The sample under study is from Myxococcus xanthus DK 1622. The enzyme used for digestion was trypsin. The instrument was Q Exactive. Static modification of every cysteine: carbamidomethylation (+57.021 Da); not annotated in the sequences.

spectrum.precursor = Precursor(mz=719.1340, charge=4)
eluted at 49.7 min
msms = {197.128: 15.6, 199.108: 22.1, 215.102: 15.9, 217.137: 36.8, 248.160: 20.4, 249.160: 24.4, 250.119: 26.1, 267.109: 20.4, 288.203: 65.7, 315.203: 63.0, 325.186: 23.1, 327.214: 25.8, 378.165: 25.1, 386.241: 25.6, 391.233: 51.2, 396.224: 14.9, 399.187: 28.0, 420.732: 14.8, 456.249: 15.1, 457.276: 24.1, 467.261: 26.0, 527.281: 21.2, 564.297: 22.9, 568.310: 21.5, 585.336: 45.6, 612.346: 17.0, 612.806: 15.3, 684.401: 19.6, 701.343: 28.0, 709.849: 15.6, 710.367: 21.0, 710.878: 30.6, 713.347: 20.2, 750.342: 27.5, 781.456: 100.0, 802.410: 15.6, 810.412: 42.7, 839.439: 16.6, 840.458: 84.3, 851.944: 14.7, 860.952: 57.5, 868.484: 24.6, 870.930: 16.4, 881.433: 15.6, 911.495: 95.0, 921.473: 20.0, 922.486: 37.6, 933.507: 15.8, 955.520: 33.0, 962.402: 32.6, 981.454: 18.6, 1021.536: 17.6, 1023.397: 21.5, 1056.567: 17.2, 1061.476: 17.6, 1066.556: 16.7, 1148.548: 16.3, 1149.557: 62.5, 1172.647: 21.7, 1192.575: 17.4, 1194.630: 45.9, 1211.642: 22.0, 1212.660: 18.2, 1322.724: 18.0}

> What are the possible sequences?
VARPSTLDAPWKPETAPTSSPVQAAPAK (prob. 0.99)

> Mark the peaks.
int. PV	197.128
int. PT	199.108
y3	315.203
int. PVQ	325.186
b3	327.214
y4	386.241
y8++	391.233
int. PVQA	396.224
int. PETA	399.187
b8++	420.732
b9++	456.249
y5	457.276
int. PVQAA	467.261
y6-NH3	568.310
y6	585.336
b6	612.346
y7	684.401
y8	781.456
b8	840.458
b16-H2O++	851.944
b16++	860.952
y9	868.484
b9	911.495
y10	955.520
y11	1056.567
b11	1194.630
b12	1322.724

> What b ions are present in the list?
b3, b6, b8, b9, b11, b12 and b16.

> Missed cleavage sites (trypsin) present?
No missed cleavages.